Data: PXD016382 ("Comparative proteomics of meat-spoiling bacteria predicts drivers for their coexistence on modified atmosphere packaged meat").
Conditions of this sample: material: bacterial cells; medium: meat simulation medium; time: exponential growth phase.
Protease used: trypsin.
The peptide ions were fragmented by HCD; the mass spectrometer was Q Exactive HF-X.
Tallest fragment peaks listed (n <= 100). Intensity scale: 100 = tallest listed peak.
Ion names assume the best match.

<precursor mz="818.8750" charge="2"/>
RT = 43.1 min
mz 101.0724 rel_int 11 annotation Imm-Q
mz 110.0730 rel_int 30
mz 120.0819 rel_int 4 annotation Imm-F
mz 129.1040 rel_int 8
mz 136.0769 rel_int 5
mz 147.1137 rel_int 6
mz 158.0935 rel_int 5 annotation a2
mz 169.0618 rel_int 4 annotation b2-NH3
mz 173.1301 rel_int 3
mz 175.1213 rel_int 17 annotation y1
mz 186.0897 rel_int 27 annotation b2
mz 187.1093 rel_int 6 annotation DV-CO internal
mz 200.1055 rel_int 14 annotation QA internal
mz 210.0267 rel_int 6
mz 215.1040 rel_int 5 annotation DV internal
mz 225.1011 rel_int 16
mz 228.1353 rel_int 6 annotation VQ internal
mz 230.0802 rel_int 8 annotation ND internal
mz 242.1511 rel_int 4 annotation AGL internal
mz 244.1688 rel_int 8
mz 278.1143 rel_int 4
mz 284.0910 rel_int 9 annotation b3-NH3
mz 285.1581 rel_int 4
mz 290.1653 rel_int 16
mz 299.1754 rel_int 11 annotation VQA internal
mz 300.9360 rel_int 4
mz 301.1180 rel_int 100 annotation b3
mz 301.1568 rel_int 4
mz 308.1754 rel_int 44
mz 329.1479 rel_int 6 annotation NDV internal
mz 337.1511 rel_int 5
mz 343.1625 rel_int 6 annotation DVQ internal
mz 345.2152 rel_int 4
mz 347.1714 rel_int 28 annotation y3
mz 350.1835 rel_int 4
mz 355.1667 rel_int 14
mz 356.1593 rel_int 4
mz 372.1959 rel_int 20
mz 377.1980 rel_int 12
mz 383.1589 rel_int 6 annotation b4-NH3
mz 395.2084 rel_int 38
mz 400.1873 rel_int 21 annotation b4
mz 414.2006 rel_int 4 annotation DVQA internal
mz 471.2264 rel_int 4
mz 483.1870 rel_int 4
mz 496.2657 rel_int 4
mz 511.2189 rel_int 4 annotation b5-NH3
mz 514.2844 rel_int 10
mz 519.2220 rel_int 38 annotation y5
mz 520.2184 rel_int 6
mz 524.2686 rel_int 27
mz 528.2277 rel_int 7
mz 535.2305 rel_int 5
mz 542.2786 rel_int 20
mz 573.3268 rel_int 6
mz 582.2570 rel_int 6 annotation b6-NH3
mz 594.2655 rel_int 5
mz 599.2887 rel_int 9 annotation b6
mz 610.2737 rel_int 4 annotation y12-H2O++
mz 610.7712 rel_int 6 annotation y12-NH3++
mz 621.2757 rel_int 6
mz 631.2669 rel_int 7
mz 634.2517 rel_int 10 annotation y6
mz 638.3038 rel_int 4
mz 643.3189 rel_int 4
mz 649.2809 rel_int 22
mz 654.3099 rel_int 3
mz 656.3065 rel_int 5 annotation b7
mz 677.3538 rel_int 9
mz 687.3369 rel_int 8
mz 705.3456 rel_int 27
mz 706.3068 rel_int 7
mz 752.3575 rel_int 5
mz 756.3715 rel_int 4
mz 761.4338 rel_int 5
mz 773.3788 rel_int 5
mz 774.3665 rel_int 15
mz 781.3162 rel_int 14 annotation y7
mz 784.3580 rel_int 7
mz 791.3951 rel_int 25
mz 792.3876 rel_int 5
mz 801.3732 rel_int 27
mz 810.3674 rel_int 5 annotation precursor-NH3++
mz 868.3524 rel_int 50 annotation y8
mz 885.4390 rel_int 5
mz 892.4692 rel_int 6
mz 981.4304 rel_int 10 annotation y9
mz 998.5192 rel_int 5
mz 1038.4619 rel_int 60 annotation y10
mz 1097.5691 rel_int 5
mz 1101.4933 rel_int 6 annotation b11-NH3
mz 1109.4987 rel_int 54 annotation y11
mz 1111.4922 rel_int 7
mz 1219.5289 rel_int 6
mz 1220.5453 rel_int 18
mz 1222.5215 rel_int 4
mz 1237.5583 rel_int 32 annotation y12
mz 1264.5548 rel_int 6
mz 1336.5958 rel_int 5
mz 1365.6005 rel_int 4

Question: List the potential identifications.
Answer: ANDVQAGLSFDGDGDR, 0.99

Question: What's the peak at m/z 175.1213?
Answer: m/z 175.1213 corresponds to y1, i.e. the last residue (R), charge 1+.